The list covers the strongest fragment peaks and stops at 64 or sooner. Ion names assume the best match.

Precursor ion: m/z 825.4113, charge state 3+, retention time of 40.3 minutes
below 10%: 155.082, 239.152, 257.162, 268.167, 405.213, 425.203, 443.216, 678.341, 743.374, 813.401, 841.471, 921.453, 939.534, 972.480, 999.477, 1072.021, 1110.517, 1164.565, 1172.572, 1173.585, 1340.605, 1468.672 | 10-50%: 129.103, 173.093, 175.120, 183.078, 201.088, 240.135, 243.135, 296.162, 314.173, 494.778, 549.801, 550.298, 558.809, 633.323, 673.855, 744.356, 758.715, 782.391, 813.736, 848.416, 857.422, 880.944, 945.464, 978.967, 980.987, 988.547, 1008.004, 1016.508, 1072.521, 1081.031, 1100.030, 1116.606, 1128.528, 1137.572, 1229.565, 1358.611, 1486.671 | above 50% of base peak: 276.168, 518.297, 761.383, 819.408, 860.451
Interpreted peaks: 175.120 (y1), 276.168 (y2), 405.213 (y3), 518.297 (y4), 633.323 (y5), 761.383 (y6), 860.451 (y7), 988.547 (y8), 494.778 (y8^2), 1116.606 (y9), 558.809 (y9^2), 673.855 (y11^2), 880.944 (y14^2), 945.464 (y15^2), 980.987 (y16^2), 1016.508 (y17^2), 1081.031 (y18^2), 1137.572 (y19^2), 758.715 (y19^3), 782.391 (y20^3), 201.088 (b2), 314.173 (b3), 443.216 (b4), 999.477 (b9), 1128.528 (b10), 1229.565 (b11), 1358.611 (b12), 1486.671 (b13), 857.422 (b15^2), 921.453 (b16^2), 978.967 (b17^2), 1100.030 (b19^2), 743.374 (y6-H2O), 744.356 (y6-NH3), 549.801 (y9-H2O^2), 550.298 (y9-NH3^2), 972.480 (y16-NH3^2), 1072.021 (y18-H2O^2), 1072.521 (y18-NH3^2), 1164.565 (y20-NH3^2), 183.078 (b2-H2O), 296.162 (b3-H2O), 425.203 (b4-H2O), 1110.517 (b10-H2O), 1340.605 (b12-H2O), 1468.672 (b13-H2O), 848.416 (b15-H2O^2), 173.093 (a2), 819.408 (precursor-H2O^3), 243.135 (internal-LE), 257.162 (internal-QK)
Rank 1: EALEAAEREETQ(deam)QKVQDLETR (confidence 0.99)
Modified residues: deamidation on Q12
Theoretical neutral mass: 2473.1932 Da
Precursor error: +7.6 ppm
Explained intensity: 89%
Backbone bonds with an ion: 19 of 20
Protein: Homer protein homolog 3 (HOMER3, Q9NSC5)
Residues: 283-303
Taxon: Homo sapiens

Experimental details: Sample: Homo sapiens. Digest: trypsin. Fragment ions were generated by HCD.